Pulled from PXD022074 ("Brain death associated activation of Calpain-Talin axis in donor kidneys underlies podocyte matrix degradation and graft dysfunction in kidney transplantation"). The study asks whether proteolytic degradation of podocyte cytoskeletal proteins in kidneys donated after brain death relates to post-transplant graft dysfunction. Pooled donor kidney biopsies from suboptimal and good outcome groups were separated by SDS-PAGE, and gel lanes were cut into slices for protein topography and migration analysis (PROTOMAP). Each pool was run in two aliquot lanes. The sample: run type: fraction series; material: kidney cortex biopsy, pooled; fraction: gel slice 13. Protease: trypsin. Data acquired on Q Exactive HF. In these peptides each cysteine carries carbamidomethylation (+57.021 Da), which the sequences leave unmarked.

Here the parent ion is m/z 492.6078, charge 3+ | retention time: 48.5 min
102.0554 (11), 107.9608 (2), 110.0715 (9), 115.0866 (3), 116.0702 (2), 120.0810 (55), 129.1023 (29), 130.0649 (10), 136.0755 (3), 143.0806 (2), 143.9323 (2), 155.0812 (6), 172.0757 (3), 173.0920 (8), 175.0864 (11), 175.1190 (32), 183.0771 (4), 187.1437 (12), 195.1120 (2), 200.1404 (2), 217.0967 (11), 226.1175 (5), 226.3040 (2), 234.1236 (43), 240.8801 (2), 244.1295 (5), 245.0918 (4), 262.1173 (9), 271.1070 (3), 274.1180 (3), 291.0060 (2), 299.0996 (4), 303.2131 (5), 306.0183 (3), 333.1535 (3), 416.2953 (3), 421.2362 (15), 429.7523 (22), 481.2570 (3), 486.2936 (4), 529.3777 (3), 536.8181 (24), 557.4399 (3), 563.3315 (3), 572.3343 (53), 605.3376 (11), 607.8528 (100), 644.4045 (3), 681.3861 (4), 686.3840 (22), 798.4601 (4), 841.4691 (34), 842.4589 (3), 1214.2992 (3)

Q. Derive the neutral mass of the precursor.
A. The expression (m/z − 1.00728) × 3 evaluates to 1474.802 Da.

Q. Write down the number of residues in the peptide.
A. Its length is 13 residues.

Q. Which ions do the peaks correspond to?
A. {"175.1190": "y(1)", "605.3376": "y(5)", "429.7523": "y(7)^2", "486.2936": "y(8)^2", "536.8181": "y(9)^2", "572.3343": "y(10)^2", "607.8528": "y(11)^2", "681.3861": "y(12)^2", "262.1173": "b(2)", "333.1535": "b(3)", "841.4691": "y(7)-NH3", "421.2362": "y(7)-NH3^2", "563.3315": "y(10)-H2O^2", "245.0918": "b(2)-NH3", "234.1236": "a(2)", "115.0866": "int(AA-CO)", "143.0806": "int(AA)", "155.0812": "int(AT-H2O)", "173.0920": "int(AT)", "226.1175": "int(AAT-H2O)", "244.1295": "int(AAT)", "120.0810": "Imm-F"}

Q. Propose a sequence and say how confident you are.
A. NFAATIPRPFSVR
Estimated probability: 0.99

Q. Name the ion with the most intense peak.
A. m/z 607.8528: y(11)^2, the last 11 residues (AATIPRPFSVR), charge 2+.

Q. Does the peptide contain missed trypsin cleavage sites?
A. Missed cleavages: none.

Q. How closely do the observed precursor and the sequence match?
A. Computed m/z 492.6088, giving -2.0 ppm error.

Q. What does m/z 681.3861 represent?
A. It is y(12)^2 at m/z 681.3861: the last 12 residues (FAATIPRPFSVR), charge 2+.